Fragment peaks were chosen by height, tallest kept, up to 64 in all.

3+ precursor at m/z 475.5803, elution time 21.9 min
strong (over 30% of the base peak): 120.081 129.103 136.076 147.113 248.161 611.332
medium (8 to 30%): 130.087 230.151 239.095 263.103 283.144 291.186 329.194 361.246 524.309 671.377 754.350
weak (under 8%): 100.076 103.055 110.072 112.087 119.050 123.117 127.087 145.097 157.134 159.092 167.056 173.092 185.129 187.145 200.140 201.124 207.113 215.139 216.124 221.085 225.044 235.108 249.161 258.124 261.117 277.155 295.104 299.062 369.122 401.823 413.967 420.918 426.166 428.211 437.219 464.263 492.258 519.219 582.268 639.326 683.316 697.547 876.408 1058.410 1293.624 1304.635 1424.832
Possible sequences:
  ATRYFDFYITK [near certain, 99%]
Modifications: none
Elemental formula: C69H97N15O18
Calculated monoisotopic mass: 1423.7136 Da
Termini: one end was not made by the enzyme
Residues the ladder does not order: A1-T2
Assignments: {"112.087": "imm(R-NH3)", "120.081": "imm(F)", "129.103": "y1-H2O", "130.087": "y1-NH3", "136.076": "imm(Y)", "145.097": "a2", "147.113": "y1", "173.092": "b2", "187.145": "int(IT-CO)", "215.139": "int(IT)", "230.151": "y2-H2O", "235.108": "int(FD-CO)", "248.161": "y2", "249.161": "int(YI-CO)", "263.103": "int(FD)", "277.155": "int(YI)", "329.194": "b3", "361.246": "y3", "426.166": "int(YFD)", "464.263": "a4", "492.258": "b4", "524.309": "y4", "582.268": "int(RYFD)", "611.332": "a5", "639.326": "b5", "671.377": "y5", "754.350": "b6"}

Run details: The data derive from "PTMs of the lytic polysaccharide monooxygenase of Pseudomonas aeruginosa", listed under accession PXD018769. The material is from Pseudomonas aeruginosa. Enzymatic digestion was performed using trypsin. Recorded on Q Exactive.